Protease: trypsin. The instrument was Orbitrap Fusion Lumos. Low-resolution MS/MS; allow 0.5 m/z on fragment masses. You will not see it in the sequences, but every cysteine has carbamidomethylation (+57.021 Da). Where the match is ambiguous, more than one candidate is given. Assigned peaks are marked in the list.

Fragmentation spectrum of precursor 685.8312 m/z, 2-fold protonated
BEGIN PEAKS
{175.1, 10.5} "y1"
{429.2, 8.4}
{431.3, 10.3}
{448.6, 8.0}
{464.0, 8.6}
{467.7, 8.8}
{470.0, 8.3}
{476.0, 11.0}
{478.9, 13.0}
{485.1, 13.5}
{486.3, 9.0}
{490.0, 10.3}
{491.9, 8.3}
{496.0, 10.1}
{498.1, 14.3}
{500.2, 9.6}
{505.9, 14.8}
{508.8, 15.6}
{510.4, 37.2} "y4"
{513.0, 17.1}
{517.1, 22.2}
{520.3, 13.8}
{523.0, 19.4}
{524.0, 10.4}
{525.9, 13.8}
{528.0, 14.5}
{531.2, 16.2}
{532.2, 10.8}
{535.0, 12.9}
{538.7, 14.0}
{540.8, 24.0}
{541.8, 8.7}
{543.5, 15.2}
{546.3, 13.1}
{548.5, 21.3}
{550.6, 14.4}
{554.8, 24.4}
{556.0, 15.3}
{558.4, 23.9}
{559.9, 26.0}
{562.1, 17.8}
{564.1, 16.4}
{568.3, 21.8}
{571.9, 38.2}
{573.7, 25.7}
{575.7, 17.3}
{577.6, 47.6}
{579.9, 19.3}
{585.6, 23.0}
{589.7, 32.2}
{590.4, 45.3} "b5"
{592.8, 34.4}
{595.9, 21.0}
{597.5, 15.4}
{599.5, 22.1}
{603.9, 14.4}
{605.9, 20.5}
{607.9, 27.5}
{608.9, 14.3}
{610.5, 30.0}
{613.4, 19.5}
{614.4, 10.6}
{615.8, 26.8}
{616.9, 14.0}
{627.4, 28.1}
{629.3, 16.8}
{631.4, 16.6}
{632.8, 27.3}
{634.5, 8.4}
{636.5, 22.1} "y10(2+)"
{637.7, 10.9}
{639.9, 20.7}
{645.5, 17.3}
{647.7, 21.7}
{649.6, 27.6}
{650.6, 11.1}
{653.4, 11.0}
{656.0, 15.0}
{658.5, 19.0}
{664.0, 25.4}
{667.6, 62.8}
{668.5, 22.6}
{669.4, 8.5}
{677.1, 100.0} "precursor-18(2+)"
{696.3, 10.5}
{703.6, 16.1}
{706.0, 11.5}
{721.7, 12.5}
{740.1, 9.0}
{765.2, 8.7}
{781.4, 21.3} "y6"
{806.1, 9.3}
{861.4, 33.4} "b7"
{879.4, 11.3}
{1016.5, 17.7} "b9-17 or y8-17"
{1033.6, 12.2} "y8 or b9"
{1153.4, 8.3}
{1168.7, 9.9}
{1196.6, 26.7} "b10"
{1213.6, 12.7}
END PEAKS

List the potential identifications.
VTHHDRDTAYR (almost certain)

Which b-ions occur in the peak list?
b5, b7 and b10.

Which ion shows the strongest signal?
m/z 677.1 = precursor-18(2+); the whole peptide after loss of water.